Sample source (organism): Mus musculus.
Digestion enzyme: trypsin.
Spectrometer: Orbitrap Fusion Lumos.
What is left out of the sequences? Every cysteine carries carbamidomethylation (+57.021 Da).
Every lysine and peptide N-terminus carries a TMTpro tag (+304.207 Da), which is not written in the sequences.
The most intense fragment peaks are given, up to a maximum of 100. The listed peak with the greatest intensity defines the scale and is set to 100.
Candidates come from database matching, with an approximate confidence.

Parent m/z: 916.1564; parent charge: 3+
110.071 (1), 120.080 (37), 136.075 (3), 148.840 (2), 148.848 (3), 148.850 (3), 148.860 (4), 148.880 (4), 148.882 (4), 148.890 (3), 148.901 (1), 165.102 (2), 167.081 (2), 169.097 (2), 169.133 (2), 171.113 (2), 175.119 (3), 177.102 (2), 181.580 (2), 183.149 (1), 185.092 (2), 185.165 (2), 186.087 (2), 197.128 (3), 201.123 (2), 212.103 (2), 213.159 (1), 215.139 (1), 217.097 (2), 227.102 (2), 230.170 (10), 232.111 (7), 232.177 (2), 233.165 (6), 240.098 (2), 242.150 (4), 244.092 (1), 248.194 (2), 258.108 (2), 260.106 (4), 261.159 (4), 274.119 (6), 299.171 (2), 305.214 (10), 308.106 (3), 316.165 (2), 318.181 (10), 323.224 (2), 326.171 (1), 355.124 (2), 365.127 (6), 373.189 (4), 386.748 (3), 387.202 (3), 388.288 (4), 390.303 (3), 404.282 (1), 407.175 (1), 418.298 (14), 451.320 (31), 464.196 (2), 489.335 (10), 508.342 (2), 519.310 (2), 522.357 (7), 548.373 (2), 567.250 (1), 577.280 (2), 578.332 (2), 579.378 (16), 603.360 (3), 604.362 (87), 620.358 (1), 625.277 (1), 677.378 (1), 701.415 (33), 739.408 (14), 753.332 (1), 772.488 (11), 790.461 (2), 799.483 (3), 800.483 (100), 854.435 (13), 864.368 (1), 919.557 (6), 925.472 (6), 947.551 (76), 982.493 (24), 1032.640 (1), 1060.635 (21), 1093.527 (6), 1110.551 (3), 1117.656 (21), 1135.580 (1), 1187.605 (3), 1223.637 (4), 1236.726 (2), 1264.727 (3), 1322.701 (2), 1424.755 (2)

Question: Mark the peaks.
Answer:
ion	m/z
b5	800.48
b3	604.36
b6	947.55
imm F	120.08
b4	701.42
y1	451.32
y7	982.49
b7	1060.64
b8	1117.66
y3	579.38
y4	739.41
b1	418.30
y5	854.44
a5	772.49
b2	489.34
FIG internal	318.18
intact tag	305.21
y2	522.36
CV-CO internal	232.11
FI-CO internal	233.17
GFC internal	365.13
y8-NH3	1093.53
a6	919.56
y6	925.47
FI internal	261.16
LQ internal	242.15
y9	1223.64
CV internal	260.11
CVL internal	373.19
a1	390.30
FC internal	308.11
b9	1264.73
y8	1110.55
PV internal	197.13
GFCV internal	464.20
IG internal	171.11
QG internal	186.09
PV-CO internal	169.13
VL-CO internal	185.17
a9	1236.73
LQG internal	299.17
y10	1322.70
b10	1424.76
a7	1032.64
GAD internal	244.09
VL internal	213.16
FCV internal	407.18

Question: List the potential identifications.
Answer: LADPVFIGFCVLQGADCGAK (very high)

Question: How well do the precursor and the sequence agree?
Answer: The computed m/z is 916.1566; the error is therefore -0.2 ppm.

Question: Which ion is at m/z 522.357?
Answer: The annotation at m/z 522.357 is y2, which stands for the last 2 residues (AK), charge 1+.